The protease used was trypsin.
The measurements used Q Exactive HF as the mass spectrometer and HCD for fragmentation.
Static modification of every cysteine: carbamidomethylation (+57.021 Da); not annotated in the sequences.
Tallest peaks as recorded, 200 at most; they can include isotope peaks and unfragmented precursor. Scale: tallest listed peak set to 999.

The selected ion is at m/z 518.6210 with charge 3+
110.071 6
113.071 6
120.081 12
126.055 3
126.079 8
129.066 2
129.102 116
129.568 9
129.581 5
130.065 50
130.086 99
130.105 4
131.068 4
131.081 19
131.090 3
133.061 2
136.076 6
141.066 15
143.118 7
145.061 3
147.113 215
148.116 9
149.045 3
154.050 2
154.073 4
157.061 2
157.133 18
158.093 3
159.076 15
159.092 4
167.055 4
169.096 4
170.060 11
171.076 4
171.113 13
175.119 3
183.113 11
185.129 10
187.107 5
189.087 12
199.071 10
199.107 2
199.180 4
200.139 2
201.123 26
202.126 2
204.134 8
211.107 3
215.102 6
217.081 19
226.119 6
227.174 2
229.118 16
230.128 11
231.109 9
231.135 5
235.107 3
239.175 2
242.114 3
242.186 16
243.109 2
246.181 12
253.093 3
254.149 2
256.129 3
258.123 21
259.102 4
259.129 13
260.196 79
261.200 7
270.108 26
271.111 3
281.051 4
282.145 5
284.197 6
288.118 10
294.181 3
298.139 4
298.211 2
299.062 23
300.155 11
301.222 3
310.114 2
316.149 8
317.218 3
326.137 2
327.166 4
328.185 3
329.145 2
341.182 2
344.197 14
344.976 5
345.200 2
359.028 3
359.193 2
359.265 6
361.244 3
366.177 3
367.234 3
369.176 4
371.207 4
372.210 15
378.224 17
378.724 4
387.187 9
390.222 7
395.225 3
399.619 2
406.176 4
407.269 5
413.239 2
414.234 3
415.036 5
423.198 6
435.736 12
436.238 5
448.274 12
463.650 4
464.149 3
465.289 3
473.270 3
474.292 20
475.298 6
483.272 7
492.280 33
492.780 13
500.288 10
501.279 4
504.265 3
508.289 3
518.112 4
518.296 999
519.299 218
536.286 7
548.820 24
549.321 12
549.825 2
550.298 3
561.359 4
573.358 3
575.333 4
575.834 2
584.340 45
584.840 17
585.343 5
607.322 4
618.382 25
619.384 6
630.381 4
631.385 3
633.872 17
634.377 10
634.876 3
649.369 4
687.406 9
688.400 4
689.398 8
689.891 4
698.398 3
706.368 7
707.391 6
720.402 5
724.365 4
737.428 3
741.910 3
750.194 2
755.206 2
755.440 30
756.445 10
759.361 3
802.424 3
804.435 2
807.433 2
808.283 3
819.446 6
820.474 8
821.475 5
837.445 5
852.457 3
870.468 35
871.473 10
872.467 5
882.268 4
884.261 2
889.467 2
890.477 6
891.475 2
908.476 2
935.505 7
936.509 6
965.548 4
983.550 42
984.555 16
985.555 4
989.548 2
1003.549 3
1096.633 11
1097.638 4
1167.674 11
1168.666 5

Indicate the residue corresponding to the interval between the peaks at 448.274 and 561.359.
The difference is 113.085, which corresponds to leucine or isoleucine (L/I), residue mass 113.084.

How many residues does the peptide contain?
The peptide is 15 residues long.

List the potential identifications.
ASEVAILDHGISTLK, probability 0.99

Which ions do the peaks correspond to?
immonium H at 110.071 | y1-H2O at 129.102 | y1-NH3 at 130.086 | a2 at 131.081 | b2-H2O at 141.066 | internal VA-CO at 143.118 | y1 at 147.113 | y1 isotope at 148.116 | internal AI-CO at 157.133 | b2 at 159.076 | internal ST-H2O at 171.076 | internal VA at 171.113 | internal IS-H2O at 183.113 | internal AI at 185.129 | internal ST at 189.087 | internal SE-H2O at 199.071 | internal IL-CO at 199.180 | internal IS at 201.123 | internal IS isotope at 202.126 | internal EV-H2O at 211.107 | internal SE at 217.081 | internal IL at 227.174 | internal EV at 229.118 | y2-H2O at 242.186 | internal DH at 253.093 | y2 at 260.196 | y2 isotope at 261.200 | b3-H2O at 270.108 | b3-H2O isotope at 271.111 | internal EVA-H2O at 282.145 | internal VAI at 284.197 | b3 at 288.118 | internal SEV-H2O at 298.139 | internal AIL at 298.211 | internal EVA at 300.155 | internal DHG at 310.114 | internal SEV at 316.149 | a4 at 359.193 | y3 at 361.244 | internal LDH at 366.177 | b4-H2O at 369.176 | y7 2+ at 378.224 | y7 2+ isotope at 378.724 | b4 at 387.187 | internal EVAI at 413.239 | internal LDHG at 423.198 | y8 2+ at 435.736 | y8 2+ isotope at 436.238 | y4 at 448.274 | y9-H2O 2+ at 483.272 | y9 2+ at 492.280 | y9 2+ isotope at 492.780 | y10 2+ at 548.820 | y10 2+ isotope at 549.321 | y10 2+ 2nd isotope at 549.825 | y5 at 561.359 | y11-H2O 2+ at 575.333 | y11-H2O 2+ isotope at 575.834 | y11 2+ at 584.340 | y11 2+ isotope at 584.840 | y11 2+ 2nd isotope at 585.343 | y6 at 618.382 | y6 isotope at 619.384 | y12 2+ at 633.872 | y12 2+ isotope at 634.377 | y12 2+ 2nd isotope at 634.876 | y13 2+ at 698.398 | y7-H2O at 737.428 | y14 2+ at 741.910 | y7 at 755.440 | y7 isotope at 756.445 | y8-H2O at 852.457 | y8 at 870.468 | y8 isotope at 871.473 | y9-H2O at 965.548 | y9 at 983.550 | y9 isotope at 984.555 | y9 2nd isotope at 985.555 | y10 at 1096.633 | y10 isotope at 1097.638 | y11 at 1167.674

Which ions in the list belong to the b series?
b2, b3 and b4.

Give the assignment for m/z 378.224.
mz=378.224; ion=y7 2+; description=the last 7 residues (HGISTLK), charge 2+

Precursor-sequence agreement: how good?
Computed m/z 518.6226, giving -3.2 ppm error.